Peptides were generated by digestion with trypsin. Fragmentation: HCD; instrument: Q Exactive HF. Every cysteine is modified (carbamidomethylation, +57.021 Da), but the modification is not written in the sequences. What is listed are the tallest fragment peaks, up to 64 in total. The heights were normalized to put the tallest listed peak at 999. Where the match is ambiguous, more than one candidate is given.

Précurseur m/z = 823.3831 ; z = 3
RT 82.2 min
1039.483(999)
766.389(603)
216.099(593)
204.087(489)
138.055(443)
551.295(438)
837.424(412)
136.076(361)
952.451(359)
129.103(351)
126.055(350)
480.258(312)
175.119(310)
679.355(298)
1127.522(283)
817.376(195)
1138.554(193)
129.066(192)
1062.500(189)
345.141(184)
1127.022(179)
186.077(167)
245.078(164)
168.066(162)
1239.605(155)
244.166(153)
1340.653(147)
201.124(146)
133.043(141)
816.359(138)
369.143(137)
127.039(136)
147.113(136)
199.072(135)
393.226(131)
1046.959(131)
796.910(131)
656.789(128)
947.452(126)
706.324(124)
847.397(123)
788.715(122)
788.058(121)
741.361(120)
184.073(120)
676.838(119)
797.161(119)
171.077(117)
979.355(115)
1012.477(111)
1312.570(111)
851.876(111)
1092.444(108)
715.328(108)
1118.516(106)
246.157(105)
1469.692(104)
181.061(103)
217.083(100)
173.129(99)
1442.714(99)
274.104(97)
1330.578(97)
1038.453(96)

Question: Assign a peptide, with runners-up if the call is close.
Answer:
  TNETESISHETTVSDASQASFAR	99%

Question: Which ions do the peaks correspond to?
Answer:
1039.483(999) [y10]
766.389(603) [y7]
216.099(593) [b2]
204.087(489) [?]
138.055(443) [?]
551.295(438) [y5]
837.424(412) [y8]
136.076(361) [?]
952.451(359) [y9]
129.103(351) [?]
126.055(350) [?]
480.258(312) [y4]
175.119(310) [y1]
679.355(298) [y6]
1127.522(283) [y21^2 13C]
817.376(195) [precursor-H2O^3]
1138.554(193) [y11]
129.066(192) [?]
1062.500(189) [y20^2]
345.141(184) [b3]
1127.022(179) [y21^2]
186.077(167) [?]
245.078(164) [?]
168.066(162) [?]
1239.605(155) [y12]
244.166(153) [?]
1340.653(147) [y13]
201.124(146) [internal SI]
133.043(141) [?]
816.359(138) [b15^2]
369.143(137) [?]
127.039(136) [?]
147.113(136) [?]
199.072(135) [b2-NH3]
393.226(131) [y3]
1046.959(131) [?]
796.910(131) [?]
656.789(128) [b12-H2O^2]
947.452(126) [y18^2]
706.324(124) [b13-H2O^2]
847.397(123) [y16^2]
788.715(122) [?]
788.058(121) [?]
741.361(120) [?]
184.073(120) [?]
676.838(119) [?]
797.161(119) [?]
171.077(117) [?]
979.355(115) [?]
1012.477(111) [?]
1312.570(111) [b12-H2O]
851.876(111) [b16^2]
1092.444(108) [?]
715.328(108) [b13^2]
1118.516(106) [y21-NH3^2]
246.157(105) [y2]
1469.692(104) [y14]
181.061(103) [?]
217.083(100) [internal ES]
173.129(99) [internal SI-CO]
1442.714(99) [?]
274.104(97) [internal SDA]
1330.578(97) [b12]
1038.453(96) [b20^2]

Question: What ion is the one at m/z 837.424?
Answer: Assignment for m/z 837.424: y8, i.e. the last 8 residues (ASQASFAR), charge 1+.

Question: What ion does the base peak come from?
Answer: The signal at m/z 1039.483 corresponds to y10, namely the last 10 residues (SDASQASFAR), charge 1+.

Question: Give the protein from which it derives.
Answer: PDZ domain-containing protein (A0A8R2CAA1), residues 440 to 462.